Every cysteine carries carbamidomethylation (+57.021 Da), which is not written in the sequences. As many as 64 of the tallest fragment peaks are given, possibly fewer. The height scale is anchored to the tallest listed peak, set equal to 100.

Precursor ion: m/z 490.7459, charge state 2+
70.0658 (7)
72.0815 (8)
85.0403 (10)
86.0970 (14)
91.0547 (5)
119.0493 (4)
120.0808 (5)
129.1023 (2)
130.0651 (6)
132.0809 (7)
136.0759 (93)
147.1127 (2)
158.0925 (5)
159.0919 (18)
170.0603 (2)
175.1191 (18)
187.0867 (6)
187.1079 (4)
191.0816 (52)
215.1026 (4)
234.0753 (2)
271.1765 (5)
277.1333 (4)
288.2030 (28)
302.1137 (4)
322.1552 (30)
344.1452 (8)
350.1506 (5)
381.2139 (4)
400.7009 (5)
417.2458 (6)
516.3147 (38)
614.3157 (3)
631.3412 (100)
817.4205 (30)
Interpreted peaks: 72.0815 = imm V, 86.0970 = imm L/I, 136.0759 = imm Y, 158.0925 = y1-NH3, 159.0919 = imm W, 175.1191 = y1, 187.1079 = VD-CO internal, 215.1026 = VD internal, 322.1552 = a2, 350.1506 = b2, 400.7009 = y6-NH3 2+, 417.2458 = y3, 614.3157 = y5-NH3, 631.3412 = y5, 817.4205 = y6
Potential peptides:
1. YWVDLER (85%)
2. YWDVLER (5%)
The peaks leave doubt about the order of one residue pair.
Modifications: none | Molecular formula: C46H65N11O13 | Calculated mass: 979.4763 Da | Precursor error: +0.9 ppm | Bond coverage: 4 of 6 | Protein: Pro-epidermal growth factor (Egf, P07522) | Location: 90-96 | Organism: Rattus norvegicus | Neutral mass: 979.477 Da | Order not fixed by the main ion series: V3-D4, L5-E6

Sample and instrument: The origin of the sample is Rattus norvegicus. The peptides result from digestion with trypsin.